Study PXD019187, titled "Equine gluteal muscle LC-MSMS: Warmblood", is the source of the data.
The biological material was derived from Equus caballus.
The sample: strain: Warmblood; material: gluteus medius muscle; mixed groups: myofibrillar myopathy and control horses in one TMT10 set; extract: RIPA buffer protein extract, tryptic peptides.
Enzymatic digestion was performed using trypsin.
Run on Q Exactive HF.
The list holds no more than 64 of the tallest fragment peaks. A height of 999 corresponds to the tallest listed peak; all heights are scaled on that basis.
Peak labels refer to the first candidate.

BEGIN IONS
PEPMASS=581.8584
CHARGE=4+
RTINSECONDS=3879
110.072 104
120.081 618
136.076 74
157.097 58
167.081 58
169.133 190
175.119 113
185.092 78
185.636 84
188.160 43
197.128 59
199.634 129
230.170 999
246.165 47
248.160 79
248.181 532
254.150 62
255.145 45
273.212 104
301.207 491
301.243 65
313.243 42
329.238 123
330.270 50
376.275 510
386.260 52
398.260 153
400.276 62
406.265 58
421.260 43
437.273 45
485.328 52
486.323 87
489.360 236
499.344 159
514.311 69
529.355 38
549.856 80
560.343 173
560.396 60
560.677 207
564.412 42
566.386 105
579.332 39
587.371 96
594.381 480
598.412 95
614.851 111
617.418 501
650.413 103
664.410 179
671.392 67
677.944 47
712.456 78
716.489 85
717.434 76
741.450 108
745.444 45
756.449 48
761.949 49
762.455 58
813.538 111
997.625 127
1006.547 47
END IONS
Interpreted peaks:
- 376.275: y1 +K(+229.16)
- 489.360: y2 +L
- 560.396: y3 +A
- 617.418: y4 +G
- 716.489: y5 +V
- 813.538: y6 +P
- 997.625: y8 +PS
- 677.944: y9^2+ +K(+229.16)
- 301.207: b1 +(+229.16)-A
- 398.260: b2 +P
- 594.381: b4 +PV
- 741.450: b5 +F
- 664.410: b8^2+ +TQK(+229.16)
- 756.449: b10^2+ +PS
- 273.212: a1
- 566.386: a4
- 157.097: int. VG
- 167.081: int. PS-18
- 169.133: int. PV-28
- 185.092: int. PS
- 197.128: int. PV
- 254.150: int. PVG
- 486.323: int. QK(+229.16)
- 587.371: int. TQK(+229.16)
- 120.081: immonium F
- 230.170: cleaved tag
Proposed sequence: (+229.16)-APPVFTQK(+229.16)PSPVGALK(+229.16) (confident, 99%)
Mods: a TMT 6/10/11-plex tag on the N-terminus, a TMT 6/10/11-plex tag on K8 and a TMT 6/10/11-plex tag on K16
Molecular formula: C101[13C]12H185N22[15N]3O26
Monoisotopic mass: 2323.4236 Da
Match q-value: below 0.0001
From protein: Titin (TTN, A0A5F5PKC5)
Protein positions: 6315-6330
Observed mass: 2323.404 Da
Residues the ladder does not order: P3-V4, T6-Q7, P9-S10